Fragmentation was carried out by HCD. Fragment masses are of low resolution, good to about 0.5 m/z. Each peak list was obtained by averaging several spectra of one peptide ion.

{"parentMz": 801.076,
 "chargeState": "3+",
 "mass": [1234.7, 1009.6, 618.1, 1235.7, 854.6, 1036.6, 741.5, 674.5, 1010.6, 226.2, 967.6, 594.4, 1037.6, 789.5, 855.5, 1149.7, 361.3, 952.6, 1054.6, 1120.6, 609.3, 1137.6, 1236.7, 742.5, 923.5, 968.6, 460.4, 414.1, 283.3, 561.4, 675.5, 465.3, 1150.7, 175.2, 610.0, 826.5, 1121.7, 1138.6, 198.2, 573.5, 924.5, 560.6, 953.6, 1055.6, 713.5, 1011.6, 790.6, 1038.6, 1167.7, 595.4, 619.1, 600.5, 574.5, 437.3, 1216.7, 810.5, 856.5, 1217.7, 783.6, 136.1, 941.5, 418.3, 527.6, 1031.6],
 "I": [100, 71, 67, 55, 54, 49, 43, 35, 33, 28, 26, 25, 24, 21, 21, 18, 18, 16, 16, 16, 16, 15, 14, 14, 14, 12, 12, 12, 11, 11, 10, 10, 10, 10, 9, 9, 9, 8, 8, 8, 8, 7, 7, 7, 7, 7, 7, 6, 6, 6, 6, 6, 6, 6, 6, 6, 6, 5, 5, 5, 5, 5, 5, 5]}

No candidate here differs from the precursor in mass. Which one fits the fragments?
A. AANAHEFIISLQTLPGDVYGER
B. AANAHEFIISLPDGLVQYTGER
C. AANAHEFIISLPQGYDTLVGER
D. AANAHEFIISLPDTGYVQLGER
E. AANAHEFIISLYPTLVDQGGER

The answer is C.

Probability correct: 99%
Peak identities:
136.1,immonium Y
175.2,y1
361.3,y3
437.3,a5
460.4,y4
465.3,b5
573.5,y5
594.4,b6
595.4,b6 13C
618.1,y11^2
674.5,y6
675.5,y6 13C
713.5,a7
741.5,b7
742.5,b7 13C
789.5,y7
790.6,y7 13C
826.5,a8
854.6,b8
855.5,b8 13C
952.6,y8
953.6,y8 13C
967.6,b9
968.6,b9 13C
1009.6,y9
1010.6,y9 13C
1036.6,b10-H2O
1054.6,b10
1055.6,b10 13C
1120.6,y10-NH3
1121.7,y10-NH3 13C
1137.6,y10
1138.6,y10 13C
1149.7,b11-H2O
1150.7,b11-H2O 13C
1167.7,b11
1216.7,y11-H2O
1234.7,y11
1235.7,y11 13C